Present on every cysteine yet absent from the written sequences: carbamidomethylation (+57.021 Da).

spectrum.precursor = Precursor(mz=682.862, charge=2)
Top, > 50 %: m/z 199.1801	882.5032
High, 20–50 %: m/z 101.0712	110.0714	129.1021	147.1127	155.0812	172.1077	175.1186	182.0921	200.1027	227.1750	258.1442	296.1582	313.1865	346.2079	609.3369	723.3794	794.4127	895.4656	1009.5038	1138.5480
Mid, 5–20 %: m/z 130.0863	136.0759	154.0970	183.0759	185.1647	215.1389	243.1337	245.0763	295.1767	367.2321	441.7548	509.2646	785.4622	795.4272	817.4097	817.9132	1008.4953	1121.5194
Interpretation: LLENTANSSFLR, probability 99%
Modifications: none
Calculated monoisotopic mass: 1363.7096 Da
Matched intensity: 32%
Cleavages seen: 7 of 11
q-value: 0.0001
Neutral mass: 1363.709 Da
Order not shown by the fragments: S8-L11
Assignments:
m/z 199.1801: a2
m/z 227.1750: b2
m/z 794.4127: y7
m/z 1009.5038: y9
m/z 1138.5480: y10
m/z 723.3794: y6
m/z 895.4656: y8
m/z 175.1186: y1
m/z 609.3369: y5
m/z 1121.5194: y10-NH3

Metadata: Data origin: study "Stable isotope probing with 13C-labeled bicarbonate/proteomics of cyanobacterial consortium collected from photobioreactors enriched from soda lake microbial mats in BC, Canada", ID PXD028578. The sample: organism: cyanobacterial consortium (Candidatus Phormidium alkaliphilum with heterotrophic bacteria); material: cell pellet; treatment: 13C-bicarbonate (2% 13C); setting: stirred photobioreactor, 16:8 h light:dark. Cleaved with trypsin. The peptide ions were fragmented by HCD; the mass spectrometer was Q Exactive.